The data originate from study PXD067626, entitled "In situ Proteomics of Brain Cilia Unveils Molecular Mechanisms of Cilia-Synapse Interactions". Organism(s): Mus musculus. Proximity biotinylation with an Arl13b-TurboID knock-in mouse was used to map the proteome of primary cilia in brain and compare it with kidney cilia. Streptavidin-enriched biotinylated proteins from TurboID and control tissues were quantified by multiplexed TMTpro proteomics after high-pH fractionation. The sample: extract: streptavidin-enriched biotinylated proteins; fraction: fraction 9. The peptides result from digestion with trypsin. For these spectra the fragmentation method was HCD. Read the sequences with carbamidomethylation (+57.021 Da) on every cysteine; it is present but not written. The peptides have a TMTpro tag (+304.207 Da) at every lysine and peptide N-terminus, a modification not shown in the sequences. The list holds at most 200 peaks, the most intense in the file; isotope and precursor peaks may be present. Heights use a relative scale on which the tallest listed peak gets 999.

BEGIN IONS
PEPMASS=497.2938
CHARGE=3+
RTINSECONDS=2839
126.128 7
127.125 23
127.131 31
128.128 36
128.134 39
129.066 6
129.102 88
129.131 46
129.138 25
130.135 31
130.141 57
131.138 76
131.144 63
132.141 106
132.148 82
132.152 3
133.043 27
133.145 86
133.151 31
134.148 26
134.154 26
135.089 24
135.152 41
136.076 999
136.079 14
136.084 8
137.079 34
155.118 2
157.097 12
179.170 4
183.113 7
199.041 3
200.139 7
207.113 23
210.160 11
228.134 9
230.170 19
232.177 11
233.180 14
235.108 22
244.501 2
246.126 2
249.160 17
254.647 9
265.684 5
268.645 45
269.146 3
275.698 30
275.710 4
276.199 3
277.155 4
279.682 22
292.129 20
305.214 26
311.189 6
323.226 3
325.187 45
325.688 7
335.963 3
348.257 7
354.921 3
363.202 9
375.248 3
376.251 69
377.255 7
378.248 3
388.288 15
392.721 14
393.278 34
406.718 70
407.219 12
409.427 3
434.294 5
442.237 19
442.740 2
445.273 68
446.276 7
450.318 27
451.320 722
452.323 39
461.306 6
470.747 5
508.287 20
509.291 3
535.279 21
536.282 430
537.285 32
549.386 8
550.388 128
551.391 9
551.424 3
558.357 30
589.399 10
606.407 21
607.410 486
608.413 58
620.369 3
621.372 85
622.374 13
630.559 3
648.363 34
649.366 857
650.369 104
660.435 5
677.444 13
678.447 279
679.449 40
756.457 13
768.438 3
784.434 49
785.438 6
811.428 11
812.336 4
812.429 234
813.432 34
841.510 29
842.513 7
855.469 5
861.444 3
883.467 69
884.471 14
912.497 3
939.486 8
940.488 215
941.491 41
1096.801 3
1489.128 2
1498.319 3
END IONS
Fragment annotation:
mz,ion
451.320,y1 +K
550.388,y2 +V
275.698,y2 2+
607.410,y3 +G
678.447,y4 +A
841.510,y5 +Y
376.251,b1 +A
536.282,b2 +C
649.366,b3 +L
812.429,b4 +Y
883.467,b5 +A
940.488,b6 +G
434.294,y1-NH3
589.399,y3-H2O
660.435,y4-H2O
348.257,a1
508.287,a2
621.372,a3
784.434,a4
855.469,a5
912.497,a6
129.066,internal AG
129.102,internal GV-CO
157.097,internal GV
207.113,internal YA-CO
228.134,internal AGV
235.108,internal YA
249.160,internal LY-CO
277.155,internal LY
292.129,internal YAG
133.043,imm C(cam)
136.076,imm Y
305.214,intact tag
126.128,reporter ion
127.125,reporter ion
127.131,reporter ion
128.128,reporter ion
128.134,reporter ion
129.131,reporter ion
129.138,reporter ion
130.135,reporter ion
130.141,reporter ion
131.138,reporter ion
131.144,reporter ion
132.141,reporter ion
132.148,reporter ion
132.152,reporter ion
133.145,reporter ion
133.151,reporter ion
134.148,reporter ion
134.154,reporter ion
135.152,reporter ion
137.079,imm Y M+1
276.199,y2 2+ M+1
377.255,b1 M+1
452.323,y1 M+1
509.291,a2 M+1
537.285,b2 M+1
551.391,y2 M+1
608.413,y3 M+1
622.374,a3 M+1
650.369,b3 M+1
679.449,y4 M+1
785.438,a4 M+1
813.432,b4 M+1
842.513,y5 M+1
884.471,b5 M+1
941.491,b6 M+1
Likeliest peptide: ACLYAGVK
P(correct): 99%
Theoretical neutral mass: 1488.8620 Da; Precursor mass error: -1.6 ppm; Cleavages seen: 7 of 7; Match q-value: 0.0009